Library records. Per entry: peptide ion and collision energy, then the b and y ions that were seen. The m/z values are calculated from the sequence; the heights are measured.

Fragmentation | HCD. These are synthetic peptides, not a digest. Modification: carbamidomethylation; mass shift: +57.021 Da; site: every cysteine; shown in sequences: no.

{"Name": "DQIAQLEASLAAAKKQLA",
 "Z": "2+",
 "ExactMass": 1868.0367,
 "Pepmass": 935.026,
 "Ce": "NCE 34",
 "peak_list": [[203.139, 1.7, "y2"], [244.093, 100.0, "b2"], [331.198, 2.4, "y3"], [357.177, 47.4, "b3"], [428.214, 24.5, "b4"], [457.295, 0.6, "y9++"], [459.293, 11.6, "y4"], [500.811, 0.5, "y10++"], [556.273, 11.6, "b5"], [587.388, 14.6, "y5"], [600.851, 0.7, "y12++"], [657.393, 1.5, "y13++"], [658.425, 10.2, "y6"], [669.357, 9.6, "b6"], [721.422, 2.5, "y14++"], [729.462, 10.5, "y7"], [756.941, 5.0, "y15++"], [798.399, 2.0, "b7"], [800.499, 11.1, "y8"], [813.483, 2.3, "y16++"], [833.960, 2.0, "b16++"], [877.512, 0.9, "y17++"], [890.502, 0.8, "b17++"], [913.583, 4.5, "y9"], [956.468, 1.7, "b9"], [1000.615, 9.6, "y10"], [1071.652, 11.2, "y11"], [1140.589, 0.5, "b11"], [1200.695, 12.5, "y12"], [1313.779, 8.8, "y13"], [1441.837, 2.7, "y14"], [1512.874, 3.0, "y15"]]}

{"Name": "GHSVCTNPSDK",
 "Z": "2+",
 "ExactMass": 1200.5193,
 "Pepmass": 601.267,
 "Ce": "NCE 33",
 "peak_list": [[147.113, 8.4, "y1"], [195.088, 100.0, "b2"], [262.140, 15.0, "y2"], [282.120, 26.6, "b3"], [349.172, 6.9, "y3"], [381.188, 5.0, "b4"], [446.225, 47.9, "y4"], [541.219, 3.9, "b5"], [560.267, 5.3, "y5"], [572.756, 9.8, "y10++"], [661.315, 7.8, "y6"], [756.309, 4.5, "b7"], [821.346, 24.7, "y7"], [920.414, 26.8, "y8"], [1007.446, 68.9, "y9"]]}

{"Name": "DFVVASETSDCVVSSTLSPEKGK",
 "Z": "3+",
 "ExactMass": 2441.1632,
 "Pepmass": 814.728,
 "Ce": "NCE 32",
 "peak_list": [[147.113, 4.5, "y1"], [204.134, 9.5, "y2"], [263.103, 100.0, "b2"], [332.229, 5.9, "y3"], [362.171, 67.6, "b3"], [461.239, 9.2, "b4"], [558.325, 39.0, "y5"], [645.357, 19.7, "y6"], [758.441, 5.9, "y7"], [847.917, 14.3, "y16++"], [859.488, 8.4, "y8"], [912.438, 10.8, "y17++"], [946.520, 11.5, "y9"], [955.954, 21.3, "y18++"], [991.473, 29.8, "y19++"], [1033.552, 39.9, "y10"], [1041.007, 15.8, "y20++"], [1090.541, 7.6, "y21++"], [1132.621, 27.6, "y11"], [1231.689, 8.8, "y12"], [1391.720, 8.8, "y13"], [1506.747, 6.1, "y14"], [1593.779, 7.5, "y15"]]}

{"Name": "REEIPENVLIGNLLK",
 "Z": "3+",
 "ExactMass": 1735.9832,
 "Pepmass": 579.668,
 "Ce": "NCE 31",
 "peak_list": [[147.113, 18.2, "y1"], [260.197, 9.4, "y2"], [313.169, 8.8, "b5++"], [329.218, 4.7, "y6++"], [373.281, 3.6, "y3"], [377.690, 8.1, "b6++"], [385.760, 3.5, "y7++"], [434.712, 34.7, "b7++"], [484.246, 38.3, "b8++"], [487.324, 4.9, "y4"], [528.278, 29.5, "b4"], [544.345, 71.8, "y5"], [597.330, 2.8, "b10++"], [625.330, 4.4, "b5"], [657.429, 100.0, "y6"], [739.404, 3.8, "b13++"], [754.373, 29.4, "b6"], [770.513, 73.0, "y7"], [868.416, 79.7, "b7"], [869.582, 7.8, "y8"], [967.484, 41.3, "b8"], [1080.568, 11.6, "b9"]]}

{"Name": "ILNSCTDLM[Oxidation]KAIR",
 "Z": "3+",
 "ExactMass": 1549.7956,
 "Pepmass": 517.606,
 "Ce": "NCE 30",
 "peak_list": [[175.119, 16.6, "y1"], [227.175, 27.7, "b2"], [244.171, 1.9, "y4++"], [288.203, 9.9, "y2"], [341.218, 2.8, "b3"], [359.240, 10.1, "y3"], [374.231, 3.1, "y6++"], [431.744, 2.3, "y7++"], [482.268, 6.8, "y8++"], [487.335, 8.9, "y4"], [562.284, 22.5, "y9++"], [596.789, 7.3, "b10++"], [605.800, 48.7, "y10++"], [634.370, 10.4, "y5"], [662.821, 100.0, "y11++"], [719.363, 35.3, "y12++"], [747.455, 8.2, "y6"], [862.482, 12.5, "y7"], [963.529, 18.7, "y8"], [1123.560, 6.0, "y9"]]}

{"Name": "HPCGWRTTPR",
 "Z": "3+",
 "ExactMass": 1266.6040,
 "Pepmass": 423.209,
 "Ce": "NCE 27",
 "peak_list": [[175.119, 1.3, "y1"], [235.119, 3.1, "b2"], [272.172, 1.1, "y2"], [373.219, 0.5, "y3"], [397.679, 0.5, "b6++"], [437.238, 3.0, "y7++"], [452.171, 0.2, "b4"], [474.267, 1.7, "y4"], [498.727, 0.7, "b8++"], [517.253, 9.3, "y8++"], [547.253, 0.5, "b9++"], [565.780, 100.0, "y9++"], [638.250, 0.3, "b5"]]}

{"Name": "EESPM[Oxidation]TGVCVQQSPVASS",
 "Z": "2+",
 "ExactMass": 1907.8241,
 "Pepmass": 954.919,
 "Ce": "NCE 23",
 "peak_list": [[346.124, 11.9, "b3"], [460.240, 84.7, "y5"], [547.272, 48.3, "y6"], [675.331, 18.8, "y7"], [803.389, 28.2, "y8"], [847.350, 100.0, "b8"], [1007.381, 12.8, "b9"], [1062.488, 43.1, "y10"], [1106.449, 35.9, "b10"], [1234.508, 19.5, "b11"], [1362.566, 29.6, "b12"], [1449.599, 43.1, "b13"], [1645.720, 10.2, "b15"]]}

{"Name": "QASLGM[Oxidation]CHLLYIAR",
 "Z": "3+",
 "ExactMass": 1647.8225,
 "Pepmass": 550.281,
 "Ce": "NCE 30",
 "peak_list": [[175.119, 7.9, "y1"], [200.103, 5.2, "b2"], [246.156, 4.8, "y2"], [287.135, 1.3, "b3"], [359.240, 6.9, "y3"], [443.269, 11.5, "y7++"], [522.303, 23.3, "y4"], [523.284, 26.4, "y8++"], [596.802, 10.5, "y9++"], [625.313, 100.0, "y10++"], [635.388, 31.3, "y5"], [681.855, 18.6, "y11++"], [725.371, 39.1, "y12++"], [748.472, 18.6, "y6"], [760.889, 6.7, "y13++"], [885.531, 25.0, "y7"], [1045.561, 5.0, "y8"]]}